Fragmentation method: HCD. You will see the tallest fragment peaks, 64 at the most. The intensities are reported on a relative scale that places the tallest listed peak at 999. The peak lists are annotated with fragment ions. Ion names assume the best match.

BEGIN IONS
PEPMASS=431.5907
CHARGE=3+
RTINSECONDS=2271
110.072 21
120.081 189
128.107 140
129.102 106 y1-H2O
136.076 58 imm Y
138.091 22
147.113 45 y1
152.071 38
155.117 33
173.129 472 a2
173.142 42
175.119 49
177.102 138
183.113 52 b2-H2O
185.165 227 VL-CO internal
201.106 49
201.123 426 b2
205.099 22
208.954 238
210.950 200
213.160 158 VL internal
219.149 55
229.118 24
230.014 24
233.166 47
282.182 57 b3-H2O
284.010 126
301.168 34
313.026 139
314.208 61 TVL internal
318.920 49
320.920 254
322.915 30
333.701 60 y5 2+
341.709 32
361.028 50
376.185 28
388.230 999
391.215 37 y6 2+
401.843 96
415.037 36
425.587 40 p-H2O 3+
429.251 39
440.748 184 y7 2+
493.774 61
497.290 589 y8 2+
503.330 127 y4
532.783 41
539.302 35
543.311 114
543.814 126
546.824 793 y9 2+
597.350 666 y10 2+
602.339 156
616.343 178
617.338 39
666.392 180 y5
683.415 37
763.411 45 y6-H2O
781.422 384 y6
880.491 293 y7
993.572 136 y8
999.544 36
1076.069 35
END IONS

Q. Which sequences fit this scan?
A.
- VTVLVDYTVRK [99%]

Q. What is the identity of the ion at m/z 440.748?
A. m/z 440.748 is assigned as y7 2+, that is, the last 7 residues (VDYTVRK), charge 2+.

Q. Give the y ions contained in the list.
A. y1, y4, y5, y6, y7, y8, y9 and y10.